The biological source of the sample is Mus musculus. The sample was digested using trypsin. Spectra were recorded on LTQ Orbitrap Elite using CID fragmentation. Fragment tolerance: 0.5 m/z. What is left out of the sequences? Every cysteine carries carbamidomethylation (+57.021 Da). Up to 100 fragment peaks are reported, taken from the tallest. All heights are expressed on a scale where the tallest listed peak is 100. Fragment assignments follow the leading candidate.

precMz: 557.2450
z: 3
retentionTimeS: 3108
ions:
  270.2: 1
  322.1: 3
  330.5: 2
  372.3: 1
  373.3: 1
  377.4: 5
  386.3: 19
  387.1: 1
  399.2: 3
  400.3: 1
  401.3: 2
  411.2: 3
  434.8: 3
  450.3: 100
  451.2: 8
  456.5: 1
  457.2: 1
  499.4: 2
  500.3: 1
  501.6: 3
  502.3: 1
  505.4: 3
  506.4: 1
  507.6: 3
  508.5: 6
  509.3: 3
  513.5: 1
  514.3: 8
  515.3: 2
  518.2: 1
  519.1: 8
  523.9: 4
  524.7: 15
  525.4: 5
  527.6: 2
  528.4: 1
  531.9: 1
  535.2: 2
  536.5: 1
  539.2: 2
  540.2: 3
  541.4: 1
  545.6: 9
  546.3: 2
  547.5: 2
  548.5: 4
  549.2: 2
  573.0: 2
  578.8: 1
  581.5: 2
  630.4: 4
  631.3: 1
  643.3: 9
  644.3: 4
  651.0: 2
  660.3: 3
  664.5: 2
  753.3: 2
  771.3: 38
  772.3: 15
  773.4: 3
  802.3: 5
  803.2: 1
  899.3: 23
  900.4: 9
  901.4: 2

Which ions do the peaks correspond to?
411.2 -> y3+ +S(+79.97)PK | 802.3 -> y6+ +PT(+79.97)L | 899.3 -> y7+ +P | 450.3 -> y7++ | 399.2 -> b3+ +RLE | 643.3 -> b5+ +DE | 322.1 -> b5++ | 771.3 -> b6+ +Q | 386.3 -> b6++ | 434.8 -> b7++ +P | 630.4 -> b10++ +PT(+79.97)L | 401.3 -> y7-H3PO4++ | 581.5 -> b10-H3PO4++ | 400.3 -> b3+ 13C | 644.3 -> b5+ 13C | 772.3 -> b6+ 13C | 803.2 -> y6+ 13C | 900.4 -> y7+ 13C

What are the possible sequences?
RLEDEQPPT(+79.97)LS(+79.97)PK [0.99]